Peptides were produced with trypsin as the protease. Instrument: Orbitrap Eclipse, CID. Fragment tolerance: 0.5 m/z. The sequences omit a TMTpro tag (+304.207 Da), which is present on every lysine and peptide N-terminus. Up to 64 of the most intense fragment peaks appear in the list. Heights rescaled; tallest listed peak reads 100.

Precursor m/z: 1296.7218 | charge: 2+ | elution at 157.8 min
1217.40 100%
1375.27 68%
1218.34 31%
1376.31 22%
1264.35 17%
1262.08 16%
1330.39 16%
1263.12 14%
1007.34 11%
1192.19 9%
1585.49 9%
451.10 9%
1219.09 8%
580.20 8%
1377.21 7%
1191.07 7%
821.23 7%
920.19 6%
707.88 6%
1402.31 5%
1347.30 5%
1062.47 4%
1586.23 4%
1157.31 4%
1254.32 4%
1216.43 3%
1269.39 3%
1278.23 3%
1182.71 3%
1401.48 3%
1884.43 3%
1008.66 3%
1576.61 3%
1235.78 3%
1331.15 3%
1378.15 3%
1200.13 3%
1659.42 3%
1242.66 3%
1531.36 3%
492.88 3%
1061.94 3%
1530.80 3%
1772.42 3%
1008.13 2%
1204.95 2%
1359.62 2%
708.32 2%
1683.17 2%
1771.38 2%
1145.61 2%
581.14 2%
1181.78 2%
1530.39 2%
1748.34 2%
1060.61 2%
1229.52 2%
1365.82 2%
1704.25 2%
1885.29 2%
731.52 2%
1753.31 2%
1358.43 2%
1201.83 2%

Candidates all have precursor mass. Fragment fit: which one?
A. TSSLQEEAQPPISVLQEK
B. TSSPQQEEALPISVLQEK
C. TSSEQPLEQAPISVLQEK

B
Counting the matched b and y ions gives 13 for A, 16 for B and 14 for C.

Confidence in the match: 99%
Ions assigned:
- y1, 451.10
- b2, 492.88
- y3, 708.32
- y4, 821.23
- y5, 920.19
- y6, 1007.34
- b7, 1062.47
- y8, 1217.40
- y8+i, 1218.34
- y9, 1330.39
- b10-NH3, 1358.43
- b10, 1375.27
- b10+i, 1376.31
- y10, 1401.48
- y11, 1530.80
- b12, 1585.49